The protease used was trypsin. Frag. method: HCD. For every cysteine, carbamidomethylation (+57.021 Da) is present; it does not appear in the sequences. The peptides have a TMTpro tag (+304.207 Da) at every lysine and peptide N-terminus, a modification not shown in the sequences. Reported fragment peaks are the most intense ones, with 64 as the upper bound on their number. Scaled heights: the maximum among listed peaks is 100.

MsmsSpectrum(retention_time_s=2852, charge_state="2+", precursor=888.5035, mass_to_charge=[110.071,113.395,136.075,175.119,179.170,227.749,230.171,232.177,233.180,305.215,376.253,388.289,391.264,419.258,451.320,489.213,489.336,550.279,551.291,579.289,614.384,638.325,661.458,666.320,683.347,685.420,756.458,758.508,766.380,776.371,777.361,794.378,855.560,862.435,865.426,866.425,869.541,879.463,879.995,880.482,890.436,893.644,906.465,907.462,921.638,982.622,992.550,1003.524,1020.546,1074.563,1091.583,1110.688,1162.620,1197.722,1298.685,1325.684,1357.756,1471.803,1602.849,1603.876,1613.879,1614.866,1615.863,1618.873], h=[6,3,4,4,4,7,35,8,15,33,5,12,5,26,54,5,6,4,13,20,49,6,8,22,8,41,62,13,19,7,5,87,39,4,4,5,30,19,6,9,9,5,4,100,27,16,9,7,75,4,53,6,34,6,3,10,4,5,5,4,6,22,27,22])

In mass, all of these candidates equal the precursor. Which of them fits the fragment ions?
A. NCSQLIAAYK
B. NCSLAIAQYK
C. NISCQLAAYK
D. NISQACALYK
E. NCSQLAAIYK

Final answer: A, NCSQLIAAYK.

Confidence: 99%
Fragment ions:
907.46 → b5
794.38 → b4
1020.55 → b6
756.46 → y4
451.32 → y1
1091.58 → b7
614.38 → y2
685.42 → y3
1162.62 → b8
305.22 → intact tag
869.54 → y5
419.26 → b1
666.32 → b3
579.29 → b2
879.46 → a5
766.38 → a4
982.62 → y6
551.29 → a2
1325.68 → b9
992.55 → a6
890.44 → b5-NH3
776.37 → b4-H2O
1003.52 → b6-NH3
880.00 → parent-NH3++
638.33 → a3
1197.72 → y8
1110.69 → y7
391.26 → a1
489.21 → internal CSQL
1357.76 → y9
1074.56 → b7-NH3
136.08 → Imm-Y